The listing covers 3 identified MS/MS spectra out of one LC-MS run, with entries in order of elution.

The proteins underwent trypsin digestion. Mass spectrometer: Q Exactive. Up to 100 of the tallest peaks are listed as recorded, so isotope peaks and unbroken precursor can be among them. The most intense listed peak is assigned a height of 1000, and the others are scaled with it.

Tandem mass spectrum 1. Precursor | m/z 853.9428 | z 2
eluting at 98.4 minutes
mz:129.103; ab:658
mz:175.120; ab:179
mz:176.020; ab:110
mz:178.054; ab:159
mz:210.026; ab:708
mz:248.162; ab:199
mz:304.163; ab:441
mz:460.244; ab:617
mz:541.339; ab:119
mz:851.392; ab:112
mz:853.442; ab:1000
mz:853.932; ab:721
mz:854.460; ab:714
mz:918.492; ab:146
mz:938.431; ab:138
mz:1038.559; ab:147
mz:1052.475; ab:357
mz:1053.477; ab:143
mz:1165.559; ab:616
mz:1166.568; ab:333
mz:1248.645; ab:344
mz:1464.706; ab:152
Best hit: KIDAIINSMSITDER isolated at M+1 (very high)
Mods: none
Molecular formula: C71H124N20O26S
Bonds covered: 7 of 14
Neutral mass: 1705.871 Da (M+1 peak)
Explained peaks:
ion	m/z
precursor++	853.44
y10	1165.56
y2	304.16
y9	1052.48
y10 M+1	1166.57
y1	175.12
y13	1464.71
y9 M+1	1053.48
y8	938.43
b5	541.34
y7	851.39

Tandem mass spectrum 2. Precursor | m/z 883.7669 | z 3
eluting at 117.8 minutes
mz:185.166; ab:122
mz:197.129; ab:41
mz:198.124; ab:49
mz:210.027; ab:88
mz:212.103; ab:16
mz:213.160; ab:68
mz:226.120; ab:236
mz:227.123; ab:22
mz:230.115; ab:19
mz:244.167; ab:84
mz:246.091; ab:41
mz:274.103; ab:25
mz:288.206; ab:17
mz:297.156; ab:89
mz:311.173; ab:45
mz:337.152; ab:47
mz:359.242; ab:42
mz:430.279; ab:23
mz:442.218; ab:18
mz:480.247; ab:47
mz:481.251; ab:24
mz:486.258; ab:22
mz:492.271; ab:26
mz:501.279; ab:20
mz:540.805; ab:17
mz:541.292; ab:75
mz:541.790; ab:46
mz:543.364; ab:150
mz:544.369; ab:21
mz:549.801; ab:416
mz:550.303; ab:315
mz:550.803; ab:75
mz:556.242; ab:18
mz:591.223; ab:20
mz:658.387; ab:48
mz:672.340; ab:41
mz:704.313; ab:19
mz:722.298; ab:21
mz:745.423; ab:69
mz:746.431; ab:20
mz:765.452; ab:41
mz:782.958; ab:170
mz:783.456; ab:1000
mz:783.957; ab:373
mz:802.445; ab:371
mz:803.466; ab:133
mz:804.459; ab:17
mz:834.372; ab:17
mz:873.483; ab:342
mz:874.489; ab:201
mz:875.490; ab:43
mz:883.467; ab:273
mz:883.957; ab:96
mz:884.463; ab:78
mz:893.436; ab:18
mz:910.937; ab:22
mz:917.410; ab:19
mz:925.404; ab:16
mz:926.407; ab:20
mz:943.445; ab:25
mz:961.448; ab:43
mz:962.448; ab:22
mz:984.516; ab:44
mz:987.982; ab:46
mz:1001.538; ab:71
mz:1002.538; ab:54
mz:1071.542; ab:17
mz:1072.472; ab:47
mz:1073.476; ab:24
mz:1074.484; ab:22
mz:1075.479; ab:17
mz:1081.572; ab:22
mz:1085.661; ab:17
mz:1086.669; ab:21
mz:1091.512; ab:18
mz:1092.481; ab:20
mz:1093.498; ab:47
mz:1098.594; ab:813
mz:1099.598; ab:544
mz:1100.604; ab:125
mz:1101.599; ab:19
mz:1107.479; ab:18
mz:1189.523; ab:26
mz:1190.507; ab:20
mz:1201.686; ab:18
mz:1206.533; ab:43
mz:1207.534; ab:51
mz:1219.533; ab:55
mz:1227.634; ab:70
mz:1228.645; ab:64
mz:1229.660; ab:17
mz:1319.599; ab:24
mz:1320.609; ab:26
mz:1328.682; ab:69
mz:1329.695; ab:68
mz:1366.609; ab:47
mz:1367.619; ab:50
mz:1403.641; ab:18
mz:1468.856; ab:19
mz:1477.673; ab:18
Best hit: LVSGEWMGTMNLTEPQAGSDLAALR isolated at M+2 (high); alternatively LVSGEWMGTMN(deam)LTEPQAGSDLAALR isolated at M+1 (very low)
Mods: none
Molecular formula: C113H183N31O38S2
Bonds covered: 18 of 24
Neutral mass: 2648.279 Da (M+2 peak)
Explained peaks (first sequence):
ion	m/z
y11	1098.59
y11 M+1	1099.60
y11++	549.80
y8	802.45
y9	873.48
y11++ M+1	550.30
internal PQ	226.12
y9 M+1	874.49
y5	543.36
y11 M+2	1100.60
a2	185.17
internal PQA	297.16
y11++ M+2	550.80
y11-NH3++	541.29
y10	1001.54
y12	1227.63
y7	745.42
y13	1328.68
y13 M+1	1329.70
b2	213.16
y12 M+1	1228.65
y10 M+1	1002.54
b11 M+1	1207.53
internal PQ-CO	198.12
y6	658.39
y11-NH3++ M+1	541.79
y10-NH3	984.52
y9 M+2	875.49
b9	961.45
b11	1206.53
y3	359.24
internal MN	246.09
b6	672.34
y10-H2O++	492.27
b11-NH3	1189.52
b9-H2O	943.45
internal SGE	274.10
y4	430.28
y11-NH3	1081.57
internal PQ M+1	227.12
b9 M+1	962.45
b5	486.26
y5 M+1	544.37
y10++	501.28
y7 M+1	746.43
b10	1092.48
y11 M+3	1101.60
b13-NH3	1403.64
internal PQAGSD	556.24
y2	288.21

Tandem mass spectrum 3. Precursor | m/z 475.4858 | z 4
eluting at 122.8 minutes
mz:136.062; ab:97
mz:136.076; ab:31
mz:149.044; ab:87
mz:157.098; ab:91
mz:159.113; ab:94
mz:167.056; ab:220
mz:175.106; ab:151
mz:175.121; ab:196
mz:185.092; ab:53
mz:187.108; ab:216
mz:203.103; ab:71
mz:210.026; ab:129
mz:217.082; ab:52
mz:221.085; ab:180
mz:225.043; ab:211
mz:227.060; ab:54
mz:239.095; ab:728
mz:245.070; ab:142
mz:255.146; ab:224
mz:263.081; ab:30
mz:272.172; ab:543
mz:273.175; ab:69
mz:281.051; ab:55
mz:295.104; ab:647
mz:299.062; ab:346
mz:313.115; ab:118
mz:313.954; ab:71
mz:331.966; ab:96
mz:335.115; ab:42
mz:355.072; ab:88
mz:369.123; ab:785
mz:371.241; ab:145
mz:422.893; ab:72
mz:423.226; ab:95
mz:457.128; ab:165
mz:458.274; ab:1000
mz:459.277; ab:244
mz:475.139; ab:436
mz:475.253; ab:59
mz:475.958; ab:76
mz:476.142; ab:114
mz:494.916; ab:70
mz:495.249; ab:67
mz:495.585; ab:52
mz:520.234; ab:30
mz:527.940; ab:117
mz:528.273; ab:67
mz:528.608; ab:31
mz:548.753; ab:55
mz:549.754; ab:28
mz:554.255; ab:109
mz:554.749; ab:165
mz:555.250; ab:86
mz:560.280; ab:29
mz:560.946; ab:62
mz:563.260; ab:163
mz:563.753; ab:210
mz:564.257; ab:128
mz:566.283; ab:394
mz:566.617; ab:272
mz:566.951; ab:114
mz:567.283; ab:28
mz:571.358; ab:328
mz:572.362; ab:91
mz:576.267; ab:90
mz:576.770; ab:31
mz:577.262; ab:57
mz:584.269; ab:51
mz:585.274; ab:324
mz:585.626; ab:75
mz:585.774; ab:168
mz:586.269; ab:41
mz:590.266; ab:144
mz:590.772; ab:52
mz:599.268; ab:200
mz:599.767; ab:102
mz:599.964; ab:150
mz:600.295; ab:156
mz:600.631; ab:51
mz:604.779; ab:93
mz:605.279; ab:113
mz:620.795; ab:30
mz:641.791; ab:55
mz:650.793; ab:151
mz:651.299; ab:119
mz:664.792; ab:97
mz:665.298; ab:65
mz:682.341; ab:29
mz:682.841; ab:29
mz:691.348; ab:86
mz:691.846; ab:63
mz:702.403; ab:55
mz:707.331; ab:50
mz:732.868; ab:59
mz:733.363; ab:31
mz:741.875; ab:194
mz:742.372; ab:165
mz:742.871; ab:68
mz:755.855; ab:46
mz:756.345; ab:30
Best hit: TTDVTDAAILSAMLSVPR with a calcium ion in place of two protons (+37.947 Da); the site is not settled (high)
Neutral mass: 1897.914 Da
Explained peaks:
ion	m/z
y4	458.27
y2	272.17
y5	571.36
y4 M+1	459.28
y2-NH3	255.15
y1	175.12
y14++	741.88
y14++ M+1	742.37
a2	175.11
y3	371.24
y5 M+1	572.36
y13++	691.35
b2	203.10
y2 M+1	273.18
y14++ M+2	742.87
y13++ M+1	691.85
y14-H2O++	732.87
y6	702.40
b2-H2O	185.09
y13-NH3++	682.84
y13-H2O++	682.34